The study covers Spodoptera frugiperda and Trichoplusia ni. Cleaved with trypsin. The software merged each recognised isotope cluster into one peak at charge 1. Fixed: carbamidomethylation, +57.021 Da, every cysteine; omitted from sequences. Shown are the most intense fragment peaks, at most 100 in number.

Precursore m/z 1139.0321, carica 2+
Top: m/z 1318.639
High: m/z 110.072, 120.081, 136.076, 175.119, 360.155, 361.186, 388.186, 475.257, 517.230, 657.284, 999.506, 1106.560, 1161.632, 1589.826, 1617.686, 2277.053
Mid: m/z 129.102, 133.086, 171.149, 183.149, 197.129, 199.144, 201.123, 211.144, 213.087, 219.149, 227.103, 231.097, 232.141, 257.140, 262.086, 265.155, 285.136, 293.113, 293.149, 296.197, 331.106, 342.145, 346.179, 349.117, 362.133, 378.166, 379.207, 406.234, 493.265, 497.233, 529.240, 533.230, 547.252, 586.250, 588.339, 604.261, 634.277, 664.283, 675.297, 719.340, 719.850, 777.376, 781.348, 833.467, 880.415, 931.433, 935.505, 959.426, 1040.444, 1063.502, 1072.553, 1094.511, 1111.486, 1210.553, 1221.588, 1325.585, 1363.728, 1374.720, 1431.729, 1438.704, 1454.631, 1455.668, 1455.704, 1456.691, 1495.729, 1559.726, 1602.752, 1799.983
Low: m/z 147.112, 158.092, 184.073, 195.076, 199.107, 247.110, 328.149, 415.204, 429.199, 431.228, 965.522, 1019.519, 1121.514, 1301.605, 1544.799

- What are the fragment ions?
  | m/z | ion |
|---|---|
| 1318.639 | y12 |
| 2277.053 | parent |
| 110.072 | H immonium |
| 120.081 | F immonium |
| 361.186 | int(NVF) |
| 1106.560 | y10 |
| 136.076 | Y immonium |
| 657.284 | b6-H2O |
| 175.119 | y1 |
| 517.230 | b4 |
| 388.186 | b3 |
| 959.426 | b8 |
| 931.433 | a8 |
| 1455.704 | y13 |
| 1221.588 | y11 |
| 604.261 | b5 |
| 379.207 | y3 |
| 833.467 | y7 |
| 1602.752 | y14 |
| 675.297 | b6 |
| 719.340 | y13-H2O^2 |
| 232.141 | y2 |
| 197.129 | a2 |
| 1019.519 | y9 |
| 1301.605 | y12-NH3 |
| 158.092 | y1-NH3 |

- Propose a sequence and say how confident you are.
  [Gln->pyro-Glu]-QLYESAFHPDSGELQNVFGR (prob. 99%)

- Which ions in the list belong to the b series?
  b3, b4, b5, b6 and b8.

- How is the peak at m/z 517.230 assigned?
  The identity of the m/z 517.230 peak is b4: the first 4 residues (QLYE), charge 1+.

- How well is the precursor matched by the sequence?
  The calculated value is m/z 1139.0322, and the resulting error is -0.1 ppm.